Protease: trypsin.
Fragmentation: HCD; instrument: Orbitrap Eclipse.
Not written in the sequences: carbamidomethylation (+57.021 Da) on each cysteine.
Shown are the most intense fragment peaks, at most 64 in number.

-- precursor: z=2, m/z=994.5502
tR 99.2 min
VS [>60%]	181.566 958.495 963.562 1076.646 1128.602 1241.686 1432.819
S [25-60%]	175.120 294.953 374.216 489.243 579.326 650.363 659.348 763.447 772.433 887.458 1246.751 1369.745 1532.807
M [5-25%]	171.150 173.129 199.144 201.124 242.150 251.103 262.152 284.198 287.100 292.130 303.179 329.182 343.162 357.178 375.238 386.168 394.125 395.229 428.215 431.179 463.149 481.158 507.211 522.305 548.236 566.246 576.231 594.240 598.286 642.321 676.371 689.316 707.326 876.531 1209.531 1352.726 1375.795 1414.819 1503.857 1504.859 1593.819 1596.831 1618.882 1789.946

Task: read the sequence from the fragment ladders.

In neutral form, the 2+ precursor at m/z 994.5502 has a mass of 1987.086 Da.

From the C-terminus, the y series, with water plus one proton (19.018) as its origin:
y1 175.120: +156.102 = R
y2 262.152: +87.032 = S
y3 375.238: +113.086 = L/I
y4 522.305: +147.067 = F
y5 579.326: +57.021 = G
y6 650.363: +71.037 = A
y7 763.447: +113.084 = L/I
y8 876.531: +113.084 = L/I
y9 963.562: +87.031 = S
y10 1076.646: +113.084 = L/I
y? 1246.751: +170.105 = a gap consistent with A + V, or G + L/I
y? 1375.795: +129.044 = E
y? 1432.819: +57.024 = G
y? 1503.857: +71.038 = A
y? 1618.882: +115.025 = D
y? 1789.946: +171.064 = a gap consistent with G + N
From the final y ion to the full peptide (MH+): 198.15 = maybe V + V

Result: [gap 198.15][gap 171.064]DAGE[gap 170.105]LSLLAGFLSR, incomplete where a mass is shown. L stands for leucine or isoleucine, which have the same mass.

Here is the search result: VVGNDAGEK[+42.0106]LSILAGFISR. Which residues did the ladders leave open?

198.15 Da is VV, whose residues add up to 198.137.
171.064 Da is GN, whose residues add up to 171.064.
170.105 Da is K[+42.0106], whose residues add up to 170.106.
Total: 1987.074 Da calculated, 1987.086 Da from the precursor.

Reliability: firm
Peak assignments:
  171.15 a2
  175.12 y1
  199.14 b2
  242.15 internal LAG
  262.15 y2
  287.10 internal GND
  357.18 internal GEK[+42.0106]
  375.24 y3
  386.17 internal VGND
  428.22 internal AGEK[+42.0106]
  522.31 y4
  579.33 y5
  650.36 y6
  763.45 y7
  876.53 y8
  963.56 y9
  1076.65 y10
  1246.75 y11
  1375.80 y12
  1414.82 y13-H2O
  1432.82 y13
  1503.86 y14
  1504.86 y14 isotope
  1596.83 b16-NH3
  1618.88 y15
  1789.95 y17